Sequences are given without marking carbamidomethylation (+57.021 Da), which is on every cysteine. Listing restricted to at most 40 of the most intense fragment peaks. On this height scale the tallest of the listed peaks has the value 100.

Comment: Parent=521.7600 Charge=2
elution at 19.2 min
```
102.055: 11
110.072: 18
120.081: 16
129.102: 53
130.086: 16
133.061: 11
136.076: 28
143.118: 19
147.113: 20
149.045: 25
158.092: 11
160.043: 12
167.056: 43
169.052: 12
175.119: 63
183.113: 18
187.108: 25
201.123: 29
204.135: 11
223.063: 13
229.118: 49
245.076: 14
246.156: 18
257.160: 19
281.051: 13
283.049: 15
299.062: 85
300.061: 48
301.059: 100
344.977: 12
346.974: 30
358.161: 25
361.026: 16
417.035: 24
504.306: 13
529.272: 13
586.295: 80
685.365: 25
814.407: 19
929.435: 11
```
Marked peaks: 175.119: y1 +R, 246.156: y2 +A, 529.272: y5 +GPE, 586.295: y6 +G, 685.365: y7 +V, 814.407: y8 +E, 929.435: y9 +D, 229.118: b2 +LD, 358.161: b3 +E, 158.092: y1-NH3, 201.123: a2, 102.055: imm. E
ID: LDEVGGPEAR [very high, 99%]
PTMs: none
Theoretical neutral mass: 1041.5091 Da
Error: -3.5 ppm
Intensity explained: 33%
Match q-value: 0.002
Order not shown by the fragments: G6-E8

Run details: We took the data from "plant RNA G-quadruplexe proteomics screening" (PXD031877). The sample was taken from Arabidopsis thaliana. Conditions of this sample: material: 7-day-old seedling lysate. Protease used: trypsin. Mass spectrometer: Q Exactive HF-X.